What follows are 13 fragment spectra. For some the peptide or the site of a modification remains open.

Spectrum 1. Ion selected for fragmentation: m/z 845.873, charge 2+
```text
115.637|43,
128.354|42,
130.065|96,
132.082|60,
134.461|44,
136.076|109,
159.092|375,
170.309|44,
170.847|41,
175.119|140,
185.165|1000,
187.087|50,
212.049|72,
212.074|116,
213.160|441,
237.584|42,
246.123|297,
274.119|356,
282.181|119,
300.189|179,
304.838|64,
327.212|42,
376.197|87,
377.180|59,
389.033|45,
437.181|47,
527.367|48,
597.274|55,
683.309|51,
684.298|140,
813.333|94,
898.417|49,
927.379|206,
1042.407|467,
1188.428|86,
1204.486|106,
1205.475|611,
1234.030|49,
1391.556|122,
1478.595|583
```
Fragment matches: -
Top candidate: unknown

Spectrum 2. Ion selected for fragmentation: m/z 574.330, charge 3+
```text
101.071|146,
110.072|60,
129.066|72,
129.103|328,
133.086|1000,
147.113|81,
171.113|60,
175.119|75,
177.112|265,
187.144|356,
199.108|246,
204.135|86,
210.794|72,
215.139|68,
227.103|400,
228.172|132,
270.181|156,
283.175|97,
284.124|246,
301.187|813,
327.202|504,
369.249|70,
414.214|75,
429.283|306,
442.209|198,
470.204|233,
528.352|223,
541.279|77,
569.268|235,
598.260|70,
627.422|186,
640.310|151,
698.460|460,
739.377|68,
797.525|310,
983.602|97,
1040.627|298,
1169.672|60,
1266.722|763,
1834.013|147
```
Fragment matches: -
Top candidate: unassigned

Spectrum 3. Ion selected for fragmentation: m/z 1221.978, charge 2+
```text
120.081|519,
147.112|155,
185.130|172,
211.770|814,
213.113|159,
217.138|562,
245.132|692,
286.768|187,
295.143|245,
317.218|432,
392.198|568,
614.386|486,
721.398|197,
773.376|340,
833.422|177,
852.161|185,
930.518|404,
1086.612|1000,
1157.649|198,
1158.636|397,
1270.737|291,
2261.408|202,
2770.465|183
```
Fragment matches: -
Top candidate: no reliable match

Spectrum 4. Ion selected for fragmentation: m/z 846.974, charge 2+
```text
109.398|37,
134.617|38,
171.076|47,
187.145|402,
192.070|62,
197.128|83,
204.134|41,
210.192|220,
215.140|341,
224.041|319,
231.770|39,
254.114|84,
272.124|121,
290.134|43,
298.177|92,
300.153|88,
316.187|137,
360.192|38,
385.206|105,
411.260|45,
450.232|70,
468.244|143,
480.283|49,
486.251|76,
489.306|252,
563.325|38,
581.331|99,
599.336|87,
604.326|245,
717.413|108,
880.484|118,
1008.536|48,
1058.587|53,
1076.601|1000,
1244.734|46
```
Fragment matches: -
Top candidate: no confident match

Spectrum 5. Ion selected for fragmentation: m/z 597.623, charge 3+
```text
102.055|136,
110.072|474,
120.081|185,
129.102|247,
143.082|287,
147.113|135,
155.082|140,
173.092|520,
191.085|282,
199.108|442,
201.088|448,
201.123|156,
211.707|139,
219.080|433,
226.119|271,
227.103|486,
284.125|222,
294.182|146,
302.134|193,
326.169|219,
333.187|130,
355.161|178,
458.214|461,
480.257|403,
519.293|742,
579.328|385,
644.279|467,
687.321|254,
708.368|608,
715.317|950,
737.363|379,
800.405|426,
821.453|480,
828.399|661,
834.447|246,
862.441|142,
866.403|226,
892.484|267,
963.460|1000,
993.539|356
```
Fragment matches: -
Top candidate: no confident match

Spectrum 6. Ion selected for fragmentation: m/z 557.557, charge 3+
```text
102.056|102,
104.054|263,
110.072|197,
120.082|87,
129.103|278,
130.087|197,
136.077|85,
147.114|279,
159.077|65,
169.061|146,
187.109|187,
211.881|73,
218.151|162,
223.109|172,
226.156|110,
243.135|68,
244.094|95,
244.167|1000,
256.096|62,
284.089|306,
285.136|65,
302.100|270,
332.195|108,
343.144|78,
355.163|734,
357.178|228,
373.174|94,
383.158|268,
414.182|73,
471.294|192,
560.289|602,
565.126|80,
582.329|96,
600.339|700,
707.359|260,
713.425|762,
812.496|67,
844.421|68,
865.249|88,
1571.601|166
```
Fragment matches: -
Top candidate: unknown

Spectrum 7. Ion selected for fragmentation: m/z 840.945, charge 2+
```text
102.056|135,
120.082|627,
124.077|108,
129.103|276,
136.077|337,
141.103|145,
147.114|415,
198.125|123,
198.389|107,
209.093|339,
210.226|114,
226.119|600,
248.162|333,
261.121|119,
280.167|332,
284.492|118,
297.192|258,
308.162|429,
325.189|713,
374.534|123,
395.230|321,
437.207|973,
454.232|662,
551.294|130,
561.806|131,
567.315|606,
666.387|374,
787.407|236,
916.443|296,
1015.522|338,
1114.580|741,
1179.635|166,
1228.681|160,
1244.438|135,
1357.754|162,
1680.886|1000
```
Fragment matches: -
Top candidate: not identified

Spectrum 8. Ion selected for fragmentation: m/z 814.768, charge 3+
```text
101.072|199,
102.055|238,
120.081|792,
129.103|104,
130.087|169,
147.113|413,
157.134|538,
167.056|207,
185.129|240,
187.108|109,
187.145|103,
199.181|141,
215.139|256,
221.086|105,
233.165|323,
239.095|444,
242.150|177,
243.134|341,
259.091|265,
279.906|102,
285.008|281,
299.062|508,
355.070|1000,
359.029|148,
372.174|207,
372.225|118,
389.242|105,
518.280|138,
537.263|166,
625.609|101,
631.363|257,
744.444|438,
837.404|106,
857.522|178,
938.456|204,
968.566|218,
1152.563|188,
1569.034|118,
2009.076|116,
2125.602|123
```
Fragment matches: 147.113 y1 +K, 389.242 y3 +EL, 518.280 y4 +E, 631.363 y5 +L, 744.444 y6 +I, 857.522 y7 +L, 185.129 b2 +AL, 129.103 y1-H2O, 130.087 y1-NH3, 968.566 y8-NH3, 157.134 a2, 372.174 internal LEE, 101.072 Q immonium, 102.055 E immonium
Top candidate: ALTDSGEEGLLEEIQLILEELK
Estimated confidence: highly likely
Could also be: none
Bond coverage: 7 of 21

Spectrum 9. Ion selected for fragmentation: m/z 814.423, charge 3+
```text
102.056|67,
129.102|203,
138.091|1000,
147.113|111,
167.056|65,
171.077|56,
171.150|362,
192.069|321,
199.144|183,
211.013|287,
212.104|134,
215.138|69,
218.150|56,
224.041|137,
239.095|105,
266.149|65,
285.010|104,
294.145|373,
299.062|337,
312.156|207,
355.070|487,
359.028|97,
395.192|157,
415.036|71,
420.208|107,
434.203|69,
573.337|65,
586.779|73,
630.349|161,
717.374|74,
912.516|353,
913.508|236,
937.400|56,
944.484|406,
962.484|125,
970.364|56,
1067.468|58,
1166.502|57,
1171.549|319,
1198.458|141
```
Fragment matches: -
Top candidate: none found

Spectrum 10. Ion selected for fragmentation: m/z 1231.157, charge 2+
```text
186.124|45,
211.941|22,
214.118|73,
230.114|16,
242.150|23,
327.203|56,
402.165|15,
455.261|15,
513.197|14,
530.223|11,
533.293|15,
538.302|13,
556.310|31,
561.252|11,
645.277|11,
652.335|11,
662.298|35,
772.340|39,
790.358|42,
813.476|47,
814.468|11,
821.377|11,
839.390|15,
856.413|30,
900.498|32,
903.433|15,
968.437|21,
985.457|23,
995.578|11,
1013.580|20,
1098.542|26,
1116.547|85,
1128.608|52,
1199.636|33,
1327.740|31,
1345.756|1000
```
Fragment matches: -
Top candidate: unidentified

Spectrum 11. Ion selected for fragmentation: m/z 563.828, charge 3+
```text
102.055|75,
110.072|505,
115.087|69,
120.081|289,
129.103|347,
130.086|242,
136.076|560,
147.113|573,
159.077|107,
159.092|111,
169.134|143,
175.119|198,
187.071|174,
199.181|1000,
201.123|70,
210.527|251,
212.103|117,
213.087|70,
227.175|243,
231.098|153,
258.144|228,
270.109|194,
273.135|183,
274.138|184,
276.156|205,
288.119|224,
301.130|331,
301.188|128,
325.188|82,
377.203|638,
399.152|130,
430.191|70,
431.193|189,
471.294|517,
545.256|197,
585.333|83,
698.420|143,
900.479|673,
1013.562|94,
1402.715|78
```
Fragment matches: -
Top candidate: not identified

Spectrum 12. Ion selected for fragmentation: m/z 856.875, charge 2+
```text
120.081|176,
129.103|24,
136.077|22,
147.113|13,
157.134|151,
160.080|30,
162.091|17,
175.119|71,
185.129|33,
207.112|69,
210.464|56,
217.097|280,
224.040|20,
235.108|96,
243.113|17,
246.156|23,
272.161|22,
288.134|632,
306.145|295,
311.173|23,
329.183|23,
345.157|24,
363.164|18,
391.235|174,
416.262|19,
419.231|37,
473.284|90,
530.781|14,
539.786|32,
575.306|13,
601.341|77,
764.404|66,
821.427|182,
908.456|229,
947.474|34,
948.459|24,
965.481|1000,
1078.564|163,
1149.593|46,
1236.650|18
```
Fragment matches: -
Top candidate: no confident match

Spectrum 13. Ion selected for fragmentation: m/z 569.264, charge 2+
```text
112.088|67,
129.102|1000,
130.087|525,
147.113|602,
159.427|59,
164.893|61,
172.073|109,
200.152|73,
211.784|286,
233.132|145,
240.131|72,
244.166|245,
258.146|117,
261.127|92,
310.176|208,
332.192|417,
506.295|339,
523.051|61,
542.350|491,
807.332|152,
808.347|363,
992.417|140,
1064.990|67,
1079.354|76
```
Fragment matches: -
Top candidate: no peptide assigned

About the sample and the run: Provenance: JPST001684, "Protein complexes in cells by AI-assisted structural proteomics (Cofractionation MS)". Organism: Bacillus subtilis subsp. subtilis str. 168. The protein sample was treated with trypsin for digestion. The data come from Q Exactive.